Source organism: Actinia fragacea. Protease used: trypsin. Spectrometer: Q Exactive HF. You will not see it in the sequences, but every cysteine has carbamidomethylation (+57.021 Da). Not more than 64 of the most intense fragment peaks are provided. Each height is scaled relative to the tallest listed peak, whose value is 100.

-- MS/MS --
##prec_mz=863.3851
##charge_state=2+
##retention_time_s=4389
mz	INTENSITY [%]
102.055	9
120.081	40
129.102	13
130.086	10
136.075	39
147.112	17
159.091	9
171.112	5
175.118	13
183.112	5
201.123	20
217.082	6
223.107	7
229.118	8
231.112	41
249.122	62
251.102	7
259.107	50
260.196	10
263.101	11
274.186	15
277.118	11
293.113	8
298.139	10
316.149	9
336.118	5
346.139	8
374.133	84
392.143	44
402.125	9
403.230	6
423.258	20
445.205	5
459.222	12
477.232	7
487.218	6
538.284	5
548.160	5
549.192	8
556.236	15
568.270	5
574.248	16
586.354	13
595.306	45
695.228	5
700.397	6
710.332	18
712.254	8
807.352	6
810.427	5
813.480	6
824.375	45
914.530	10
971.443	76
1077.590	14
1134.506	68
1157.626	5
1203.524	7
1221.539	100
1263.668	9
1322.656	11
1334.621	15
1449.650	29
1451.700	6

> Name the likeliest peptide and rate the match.
EFDLSYFNDGDYIK (99%)

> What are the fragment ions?
102.055 -> a1, 120.081 -> imm(F), 129.102 -> y1-H2O, 130.086 -> y1-NH3, 136.075 -> imm(Y), 147.112 -> y1, 183.112 -> int LS-H2O, 201.123 -> int LS, 223.107 -> int SY-CO, 229.118 -> int DL, 249.122 -> a2, 251.102 -> int SY, 259.107 -> b2-H2O, 260.196 -> y2, 263.101 -> int FD, 277.118 -> b2, 298.139 -> int DLS-H2O, 316.149 -> int DLS, 336.118 -> int GDY, 374.133 -> b3-H2O, 392.143 -> b3, 402.125 -> int NDGD, 423.258 -> y3, 487.218 -> b4-H2O, 538.284 -> y4, 574.248 -> b5-H2O, 595.306 -> y5, 710.332 -> y6, 807.352 -> y7-NH3, 824.375 -> y7, 971.443 -> y8, 1134.506 -> y9, 1203.524 -> y10-H2O, 1221.539 -> y10, 1334.621 -> y11, 1449.650 -> y12

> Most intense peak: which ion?
The ion at m/z 1221.539 is y10, corresponding to the last 10 residues (SYFNDGDYIK), charge 1+.